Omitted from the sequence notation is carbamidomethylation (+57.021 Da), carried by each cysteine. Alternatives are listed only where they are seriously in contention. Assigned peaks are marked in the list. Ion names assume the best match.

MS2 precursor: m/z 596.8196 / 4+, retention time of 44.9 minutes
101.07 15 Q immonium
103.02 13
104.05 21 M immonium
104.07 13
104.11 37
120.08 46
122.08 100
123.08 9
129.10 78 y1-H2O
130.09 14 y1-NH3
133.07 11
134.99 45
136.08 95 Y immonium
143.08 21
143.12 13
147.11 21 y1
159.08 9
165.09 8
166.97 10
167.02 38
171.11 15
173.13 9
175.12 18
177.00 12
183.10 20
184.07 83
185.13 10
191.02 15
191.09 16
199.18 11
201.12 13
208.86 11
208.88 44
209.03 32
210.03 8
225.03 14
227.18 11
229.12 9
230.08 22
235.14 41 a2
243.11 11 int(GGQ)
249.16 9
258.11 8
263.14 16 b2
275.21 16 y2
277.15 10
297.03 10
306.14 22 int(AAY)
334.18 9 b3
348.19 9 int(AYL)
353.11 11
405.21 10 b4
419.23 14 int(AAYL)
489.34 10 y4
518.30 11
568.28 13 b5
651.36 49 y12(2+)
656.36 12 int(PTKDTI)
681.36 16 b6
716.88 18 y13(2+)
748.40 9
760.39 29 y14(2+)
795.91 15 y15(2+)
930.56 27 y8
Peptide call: YVAAYLLASMGGQEPTKDTIKK (99%)
Monoisotopic mass: 2383.2457 Da | Mass error: +1.5 ppm | Backbone bonds with an ion: 13 of 21 | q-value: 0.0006 | Order taken from the database: Y1-V2, G11-E14, P15-D18, T19-I20

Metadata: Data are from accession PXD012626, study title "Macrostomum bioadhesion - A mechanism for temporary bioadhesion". The sample was sourced from Macrostomum lignano. Sample conditions: strain: DV1. Enzyme: trypsin. Acquisition details: instrument Q Exactive, fragmentation HCD.